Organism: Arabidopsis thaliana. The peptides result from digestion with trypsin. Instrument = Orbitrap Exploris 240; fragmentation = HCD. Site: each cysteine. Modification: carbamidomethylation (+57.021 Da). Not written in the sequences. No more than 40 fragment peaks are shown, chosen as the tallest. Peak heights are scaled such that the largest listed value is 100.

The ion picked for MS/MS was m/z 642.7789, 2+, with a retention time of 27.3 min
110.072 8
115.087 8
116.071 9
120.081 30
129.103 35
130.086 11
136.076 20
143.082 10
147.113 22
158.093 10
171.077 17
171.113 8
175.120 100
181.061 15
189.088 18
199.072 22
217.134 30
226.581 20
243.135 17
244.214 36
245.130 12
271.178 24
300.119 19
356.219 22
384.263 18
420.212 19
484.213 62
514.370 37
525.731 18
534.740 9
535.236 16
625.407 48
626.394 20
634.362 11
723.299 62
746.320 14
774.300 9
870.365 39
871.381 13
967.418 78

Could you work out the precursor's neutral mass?
From (m/z − 1.00728) × 2 we get 1283.543 Da.

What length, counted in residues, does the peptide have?
Peptide length = 12 residues.

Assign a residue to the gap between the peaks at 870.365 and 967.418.
A difference of 97.053 is observed; it matches proline (P), residue mass 97.053.

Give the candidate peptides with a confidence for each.
ESTPFGMDSGEK
Confidence: near certain, 99%

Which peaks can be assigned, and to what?
147.11 → y1
420.21 → y4
535.24 → y5
723.30 → y7
870.37 → y8
967.42 → y9
484.21 → y9++
534.74 → y10++
129.10 → y1-H2O
130.09 → y1-NH3
525.73 → y10-H2O++
199.07 → b2-H2O
300.12 → b3-H2O
189.09 → a2
217.13 → int PF-CO
245.13 → int PF
120.08 → immonium F

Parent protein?
Jacalin-related lectin 23 (JAL23, O80948), residues 413 to 424 (shared; other genes: 2).

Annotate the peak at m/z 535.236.
The ion at m/z 535.236 is y5, corresponding to the last 5 residues (DSGEK), charge 1+.